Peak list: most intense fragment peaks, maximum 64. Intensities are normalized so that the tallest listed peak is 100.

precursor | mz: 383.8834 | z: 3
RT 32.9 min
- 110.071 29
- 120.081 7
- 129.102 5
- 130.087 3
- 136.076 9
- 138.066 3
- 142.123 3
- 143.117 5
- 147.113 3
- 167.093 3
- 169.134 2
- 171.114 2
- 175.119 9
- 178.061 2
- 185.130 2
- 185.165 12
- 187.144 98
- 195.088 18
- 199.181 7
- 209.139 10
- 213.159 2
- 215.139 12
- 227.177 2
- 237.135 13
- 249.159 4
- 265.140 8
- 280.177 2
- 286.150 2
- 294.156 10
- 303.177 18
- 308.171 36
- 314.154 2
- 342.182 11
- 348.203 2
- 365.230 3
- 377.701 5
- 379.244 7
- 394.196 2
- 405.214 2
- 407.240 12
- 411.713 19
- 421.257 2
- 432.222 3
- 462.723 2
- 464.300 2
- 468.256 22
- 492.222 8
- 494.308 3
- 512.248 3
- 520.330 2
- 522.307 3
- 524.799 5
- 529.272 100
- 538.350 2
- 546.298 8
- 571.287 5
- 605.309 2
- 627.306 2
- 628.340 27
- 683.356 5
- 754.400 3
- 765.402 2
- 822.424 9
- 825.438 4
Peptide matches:
1. TLIGHVPEQR, almost certain
Calculated monoisotopic mass: 1148.6302 Da
Intensity explained: 78%
Backbone bonds with an ion: 9 of 9
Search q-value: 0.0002
Observed mass: 1148.628 Da
Order taken from the database: none
What each peak is:
| m/z | ion |
|---|---|
| 529.272 | y4 |
| 187.144 | a2 |
| 308.171 | internal IGH |
| 110.071 | immonium H |
| 628.340 | y5 |
| 468.256 | y8 2+ |
| 411.713 | y7 2+ |
| 195.088 | internal GH |
| 303.177 | y2 |
| 237.135 | internal HV |
| 215.139 | b2 |
| 407.240 | internal IGHV |
| 209.139 | internal HV-CO |
| 294.156 | internal GHV |
| 822.424 | y7 |
| 175.119 | y1 |
| 265.140 | y4 2+ |
| 199.181 | internal LI-CO |
| 524.799 | y9 2+ |
| 143.117 | internal IG-CO |
| 522.307 | b5 |
| 494.308 | a5 |
| 512.248 | y4-NH3 |
| 167.093 | internal GH-CO |
| 432.222 | y3 |
| 421.257 | internal LIGH |
| 227.177 | internal LI |
| 765.402 | y6 |
| 286.150 | y2-NH3 |
| 171.114 | internal IG |

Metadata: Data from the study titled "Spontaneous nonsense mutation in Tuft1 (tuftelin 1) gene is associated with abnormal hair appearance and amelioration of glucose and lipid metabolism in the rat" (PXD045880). The sample was sourced from Rattus norvegicus. Recorded for this sample: strain: BXH6 recombinant inbred; material: liver; genotype: Tuft1 nonsense mutant. Proteins were proteolysed with trypsin. MS/MS on Orbitrap Exploris 480, fragmentation by HCD.